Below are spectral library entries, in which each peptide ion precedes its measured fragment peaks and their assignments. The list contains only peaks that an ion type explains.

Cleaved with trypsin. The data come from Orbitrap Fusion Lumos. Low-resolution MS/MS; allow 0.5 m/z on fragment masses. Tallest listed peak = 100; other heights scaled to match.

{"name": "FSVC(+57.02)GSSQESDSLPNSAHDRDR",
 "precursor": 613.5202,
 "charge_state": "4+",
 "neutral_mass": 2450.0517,
 "ms2": [[120.1,16,"F immonium"],[175.2,22,"y1"],[207.2,6,"a2"],[217.1,4,"b2-H2O"],[235.2,7,"b2"],[290.1,6,"y2"],[316.2,8,"b3-H2O"],[428.3,5,"y3-H2O"],[446.3,7,"y3"],[534.5,100,"y9 2+"],[590.9,11,"y10 2+"],[634.2,25,"y11 2+"],[692.0,34,"y12 2+"],[735.6,65,"y13 2+"],[791.1,15,"y14-H2O 2+"],[800.1,37,"y14 2+"]]}
Posterior probability: 99%

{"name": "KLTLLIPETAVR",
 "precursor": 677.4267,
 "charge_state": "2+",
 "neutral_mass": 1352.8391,
 "ms2": [[175.1,16,"y1"],[214.2,9,"a2"],[224.2,8,"b2-H2O"],[225.2,10,"b2-NH3"],[242.2,16,"b2"],[256.2,9,"y2-H2O"],[328.2,15,"y3-NH3"],[343.2,7,"b3"],[446.2,16,"y4"],[456.2,9,"b4"],[541.4,17,"a5"],[569.4,11,"b5"],[655.3,8,"y6-NH3"],[668.2,13,"precursor-H2O 2+"],[672.3,100,"y6"],[682.4,13,"b6"],[785.4,46,"y7"],[898.5,45,"y8"]]}
Posterior probability: 99%

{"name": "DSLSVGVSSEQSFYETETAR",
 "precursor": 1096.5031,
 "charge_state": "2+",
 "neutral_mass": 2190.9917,
 "ms2": [[157.1,11,"y1-H2O"],[175.1,35,"y1"],[203.1,29,"b2"],[246.3,15,"y2"],[298.1,47,"b3-H2O"],[316.1,13,"b3"],[347.2,15,"y3"],[385.1,100,"b4-H2O"],[386.1,11,"b4-H2O isotope"],[403.1,21,"b4"],[474.1,9,"a5"],[476.2,8,"y4"],[484.3,11,"b5-H2O"],[541.3,14,"b6-H2O"],[559.1,21,"b6"],[577.3,30,"y5"],[640.4,9,"b7-H2O"],[706.2,28,"y6"],[869.3,41,"y7"],[1534.5,24,"y13"],[1690.6,30,"y15"]]}
Posterior probability: 99%